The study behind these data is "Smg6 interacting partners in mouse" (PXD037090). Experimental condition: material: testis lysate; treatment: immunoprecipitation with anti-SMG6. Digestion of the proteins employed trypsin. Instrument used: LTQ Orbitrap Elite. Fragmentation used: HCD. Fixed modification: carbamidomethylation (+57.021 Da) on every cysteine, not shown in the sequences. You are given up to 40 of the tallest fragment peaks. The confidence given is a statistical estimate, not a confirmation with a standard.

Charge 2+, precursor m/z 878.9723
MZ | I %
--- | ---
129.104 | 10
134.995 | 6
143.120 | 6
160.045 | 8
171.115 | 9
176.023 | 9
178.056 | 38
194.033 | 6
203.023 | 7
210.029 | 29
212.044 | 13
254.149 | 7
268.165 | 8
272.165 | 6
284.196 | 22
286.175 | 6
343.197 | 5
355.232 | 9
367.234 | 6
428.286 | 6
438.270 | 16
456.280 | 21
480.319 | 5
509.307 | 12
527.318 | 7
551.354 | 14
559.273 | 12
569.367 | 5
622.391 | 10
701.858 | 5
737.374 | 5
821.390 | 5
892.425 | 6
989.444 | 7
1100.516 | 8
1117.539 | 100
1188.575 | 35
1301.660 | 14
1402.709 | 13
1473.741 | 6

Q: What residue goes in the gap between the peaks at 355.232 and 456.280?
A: They sit 101.048 apart, and that matches threonine (T) (residue mass 101.048).

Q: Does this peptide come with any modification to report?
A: None to report.

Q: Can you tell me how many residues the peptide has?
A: 17 residues.

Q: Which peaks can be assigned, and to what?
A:
  821.390 y7
  892.425 y8 +A
  1117.539 y10 +PQ
  559.273 y10++
  1188.575 y11 +A
  1301.660 y12 +L
  1402.709 y13 +T
  701.858 y13++
  1473.741 y14 +A
  737.374 y14++
  284.196 b3 +GIL
  355.232 b4 +A
  456.280 b5 +T
  569.367 b6 +L
  1100.516 y10-NH3
  438.270 b5-H2O
  551.354 b6-H2O
  622.391 b7-H2O
  428.286 a5
  268.165 internal LAT-H2O
  286.175 internal LAT

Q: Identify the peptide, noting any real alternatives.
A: GILATLAPQAGSRENMK (almost certain, 99%)